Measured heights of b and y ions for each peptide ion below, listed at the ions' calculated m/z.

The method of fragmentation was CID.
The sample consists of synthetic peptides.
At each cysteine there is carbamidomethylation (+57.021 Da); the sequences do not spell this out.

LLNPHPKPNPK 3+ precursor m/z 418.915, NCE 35
[914.521,1%] [y8]
[817.468,1%] [y7]
[800.478,1%] [b7]
[680.409,3%] [y6]
[672.383,1%] [b6]
[583.356,1%] [y5]
[575.330,2%] [b5]
[571.327,20%] [y10^2]
[554.817,2%] [b10^2]
[514.785,100%] [y9^2]
[506.290,13%] [b9^2]
[457.764,28%] [y8^2]
[455.261,1%] [y4]
[449.269,2%] [b8^2]
[438.271,1%] [b4]
[400.742,11%] [b7^2]
[358.208,1%] [y3]
[341.218,9%] [b3]
[336.695,1%] [b6^2]
[292.182,1%] [y5^2]
[288.169,1%] [b5^2]
[244.166,1%] [y2]
[228.134,3%] [y4^2]
[227.175,17%] [b2]
[179.608,1%] [y3^2]
[147.113,1%] [y1]

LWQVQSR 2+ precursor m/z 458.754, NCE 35
[803.416,3%] [y6]
[742.388,1%] [b6]
[655.356,3%] [b5]
[617.337,100%] [y5]
[527.298,6%] [b4]
[489.278,32%] [y4]
[428.229,16%] [b3]
[402.212,11%] [y6^2]
[390.210,15%] [y3]
[309.172,1%] [y5^2]
[300.171,49%] [b2]
[262.151,7%] [y2]
[245.143,1%] [y4^2]
[175.119,1%] [y1]

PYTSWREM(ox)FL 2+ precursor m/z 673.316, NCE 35
[1248.572,11%] [y9]
[1214.530,2%] [b9]
[1085.508,100%] [y8]
[1067.462,21%] [b8]
[984.461,50%] [y7]
[920.426,15%] [b7]
[897.429,29%] [y6]
[791.383,20%] [b6]
[711.349,23%] [y5]
[635.282,6%] [b5]
[624.790,5%] [y9^2]
[607.769,84%] [b9^2]
[555.248,4%] [y4]
[543.258,14%] [y8^2]
[534.234,40%] [b8^2]
[492.734,2%] [y7^2]
[449.218,5%] [y6^2]
[449.203,5%] [b4]
[426.206,7%] [y3]
[396.195,3%] [b6^2]
[362.171,19%] [b3]
[356.178,10%] [y5^2]
[279.170,14%] [y2]
[261.123,28%] [b2]

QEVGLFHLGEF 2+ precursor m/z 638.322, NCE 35
[1147.578,1%] [y10]
[1110.558,4%] [b10]
[1018.536,30%] [y9]
[981.515,2%] [b9]
[924.494,4%] [b8]
[919.467,50%] [y8]
[862.446,11%] [y7]
[811.410,5%] [b7]
[749.362,100%] [y6]
[674.351,3%] [b6]
[602.293,29%] [y5]
[574.293,1%] [y10^2]
[555.783,27%] [b10^2]
[527.282,5%] [b5]
[509.771,28%] [y9^2]
[491.261,2%] [b9^2]
[465.234,17%] [y4]
[462.751,1%] [b8^2]
[460.237,4%] [y8^2]
[431.727,1%] [y7^2]
[414.198,1%] [b4]
[406.208,1%] [b7^2]
[375.184,1%] [y6^2]
[357.177,10%] [b3]
[352.150,4%] [y3]
[295.129,3%] [y2]
[258.108,10%] [b2]

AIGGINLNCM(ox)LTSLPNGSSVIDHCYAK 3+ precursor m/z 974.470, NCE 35
[1647.780,1%] [y15]
[1560.748,1%] [y14]
[1474.739,10%] [b14]
[1447.663,15%] [y13]
[1425.683,2%] [y26^2]
[1369.141,35%] [y25^2]
[1361.655,2%] [b13]
[1352.630,4%] [b25^2]
[1350.611,2%] [y12]
[1340.630,4%] [y24^2]
[1312.119,5%] [y23^2]
[1274.623,9%] [b12]
[1255.577,100%] [y22^2]
[1236.568,6%] [y11]
[1198.556,32%] [y21^2]
[1191.083,6%] [b23^2]
[1173.575,3%] [b11]
[1142.014,66%] [y20^2]
[1092.514,19%] [y9]
[1084.992,23%] [y19^2]
[1060.491,10%] [b10]
[1005.482,12%] [y8]
[931.459,22%] [y17^2]
[913.456,71%] [b9]
[906.414,18%] [y7]
[874.917,13%] [y16^2]
[824.393,17%] [y15^2]
[793.330,10%] [y6]
[780.877,15%] [y14^2]
[753.425,7%] [b8]
[724.335,61%] [y13^2]
[678.303,14%] [y5]
[639.382,9%] [b7]
[618.788,6%] [y11^2]
[590.277,2%] [y10^2]
[541.244,5%] [y4]
[526.298,3%] [b6]
[503.245,2%] [y8^2]
[453.711,3%] [y7^2]
[412.255,3%] [b5]
[397.169,2%] [y6^2]
[381.213,1%] [y3]
[299.171,3%] [b4]

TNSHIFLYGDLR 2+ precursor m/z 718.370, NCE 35
[1334.685,1%] [y11]
[1261.621,2%] [b11]
[1220.642,5%] [y10]
[1148.537,58%] [b10]
[1133.610,6%] [y9]
[1033.510,3%] [b9]
[996.551,35%] [y8]
[976.489,16%] [b8]
[883.467,100%] [y7]
[813.425,16%] [b7]
[736.399,21%] [y6]
[700.341,20%] [b6]
[667.846,3%] [y11^2]
[631.314,1%] [b11^2]
[623.315,25%] [y5]
[610.825,18%] [y10^2]
[574.772,1%] [b10^2]
[567.309,10%] [y9^2]
[553.273,35%] [b5]
[517.259,1%] [b9^2]
[498.779,1%] [y8^2]
[460.251,11%] [y4]
[442.237,1%] [y7^2]
[440.189,15%] [b4]
[403.230,2%] [y3]
[303.130,1%] [b3]
[288.203,51%] [y2]
[216.098,1%] [b2]

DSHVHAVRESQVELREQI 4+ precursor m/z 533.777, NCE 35
[1345.661,1%] [b12]
[1246.592,1%] [b11]
[1230.632,1%] [y10]
[1118.534,1%] [b10]
[1101.590,1%] [y9]
[1031.502,1%] [b9]
[1014.558,1%] [y8]
[1009.032,1%] [y17^2]
[936.969,1%] [b16^2]
[902.459,1%] [b8]
[886.499,4%] [y7]
[872.448,1%] [b15^2]
[847.453,1%] [y14^2]
[794.397,1%] [b14^2]
[787.431,32%] [y6]
[778.923,7%] [y13^2]
[746.358,1%] [b7]
[743.405,4%] [y12^2]
[737.855,14%] [b13^2]
[693.870,1%] [y11^2]
[673.334,36%] [b12^2]
[673.024,36%] [y17^3]
[658.388,66%] [y5]
[647.290,2%] [b6]
[624.982,100%] [b16^3]
[623.800,61%] [b11^2]
[615.820,42%] [y10^2]
[581.968,10%] [b15^3]
[576.253,7%] [b5]
[565.304,1%] [y14^3]
[559.771,4%] [b10^2]
[529.934,1%] [b14^3]
[516.255,4%] [b9^2]
[507.783,2%] [y8^2]
[495.939,1%] [y12^3]
[462.916,1%] [y11^3]
[451.733,2%] [b8^2]
[439.194,3%] [b4]
[340.125,2%] [b3]
[329.698,1%] [y5^2]
[273.156,1%] [y4^2]
[249.458,1%] [b7^3]
[216.435,1%] [b6^3]
[192.756,1%] [b5^3]
[170.566,1%] [b3^2]

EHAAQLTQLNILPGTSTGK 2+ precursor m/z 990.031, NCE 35
[1850.013,1%] [y18]
[1832.950,1%] [b18]
[1775.929,1%] [b17]
[1712.954,4%] [y17]
[1674.881,1%] [b16]
[1641.917,3%] [y16]
[1587.849,1%] [b15]
[1570.880,5%] [y15]
[1486.801,1%] [b14]
[1442.821,8%] [y14]
[1429.780,1%] [b13]
[1332.727,58%] [b12]
[1329.737,16%] [y13]
[1228.690,7%] [y12]
[1219.643,21%] [b11]
[1106.559,4%] [b10]
[1100.631,12%] [y11]
[992.516,1%] [b9]
[987.547,1%] [y10]
[916.979,1%] [b18^2]
[888.468,1%] [b17^2]
[879.432,6%] [b8]
[873.504,6%] [y9]
[856.981,1%] [y17^2]
[837.944,1%] [b16^2]
[821.462,1%] [y16^2]
[794.428,1%] [b15^2]
[760.420,34%] [y8]
[751.373,3%] [b7]
[715.394,4%] [b13^2]
[666.867,1%] [b12^2]
[665.372,1%] [y13^2]
[650.326,6%] [b6]
[647.336,100%] [y7]
[610.325,1%] [b11^2]
[550.283,3%] [y6]
[537.242,2%] [b5]
[494.277,1%] [y10^2]
[493.262,1%] [y5]
[437.256,1%] [y9^2]
[409.183,2%] [b4]
[392.214,3%] [y4]
[338.146,1%] [b3]
[305.182,1%] [y3]

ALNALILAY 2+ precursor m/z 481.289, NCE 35
[780.498,31%] [b8]
[777.451,1%] [y7]
[709.461,15%] [b7]
[663.408,1%] [y6]
[596.377,100%] [b6]
[592.370,4%] [y5]
[479.286,1%] [y4]
[370.208,25%] [b4]
[366.202,73%] [y3]
[299.171,8%] [b3]
[253.118,31%] [y2]
[185.128,12%] [b2]
[182.081,31%] [y1]